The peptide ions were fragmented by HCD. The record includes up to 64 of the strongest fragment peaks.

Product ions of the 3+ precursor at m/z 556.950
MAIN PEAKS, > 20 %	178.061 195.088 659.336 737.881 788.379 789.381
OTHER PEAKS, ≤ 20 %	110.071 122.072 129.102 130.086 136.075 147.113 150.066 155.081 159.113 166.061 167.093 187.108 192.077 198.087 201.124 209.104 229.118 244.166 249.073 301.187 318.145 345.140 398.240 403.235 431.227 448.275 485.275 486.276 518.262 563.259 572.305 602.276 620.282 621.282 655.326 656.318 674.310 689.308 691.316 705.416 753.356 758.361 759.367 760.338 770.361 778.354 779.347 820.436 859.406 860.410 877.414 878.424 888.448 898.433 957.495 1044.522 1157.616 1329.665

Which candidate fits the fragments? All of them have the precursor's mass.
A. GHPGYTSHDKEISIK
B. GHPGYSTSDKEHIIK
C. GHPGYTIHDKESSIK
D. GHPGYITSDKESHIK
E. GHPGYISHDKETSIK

Answer: E
How many b and y ions match? 5 for A, 5 for B, 4 for C, 5 for D and 9 for E.

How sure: firm, 99%
Peak annotations: b2 195.088 | y13 2+ 737.881 | a2 167.093 | PGY internal 318.145 | y9 1044.522 | y1 147.113 | imm. H 110.071 | y1-H2O 129.102 | y6 705.416 | y1-NH3 130.086 | y8 957.495 | y4 448.275 | PG internal 155.081 | y7 820.436 | IS internal 201.124 | PGYIS internal 518.262 | PGYI internal 431.227 | y10 1157.616 | b11-H2O 2+ 602.276 | imm. Y 136.075 | b14-NH3 2+ 753.356